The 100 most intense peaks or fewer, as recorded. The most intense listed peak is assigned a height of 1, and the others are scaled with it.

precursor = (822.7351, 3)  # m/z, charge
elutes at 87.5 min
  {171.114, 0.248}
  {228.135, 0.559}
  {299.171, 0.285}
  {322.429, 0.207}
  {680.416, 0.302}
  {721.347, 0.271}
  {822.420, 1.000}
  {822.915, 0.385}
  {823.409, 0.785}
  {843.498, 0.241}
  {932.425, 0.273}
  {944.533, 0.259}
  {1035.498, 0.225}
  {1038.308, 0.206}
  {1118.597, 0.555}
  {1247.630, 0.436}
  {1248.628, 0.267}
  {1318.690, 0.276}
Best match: AVGAVTSQSTDMAESSTYAAIIRH, probable, 90%
Calculated monoisotopic mass: 2465.1857 Da
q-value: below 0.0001
Neutral mass: 2465.183 Da
Order taken from the database: A1-V2, V5-M12, A19-H24
Fragment matches: 171.114 = b2, 228.135 = b3, 299.171 = b4, 680.416 = y6, 843.498 = y7, 932.425 = y17-NH3²⁺, 944.533 = y8, 1118.597 = y10, 1247.630 = y11, 1248.628 = y11 M+1, 1318.690 = y12

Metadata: Species: Mus musculus. The sample was digested using trypsin. Note that the data were acquired on Orbitrap Exploris 480 with HCD fragmentation.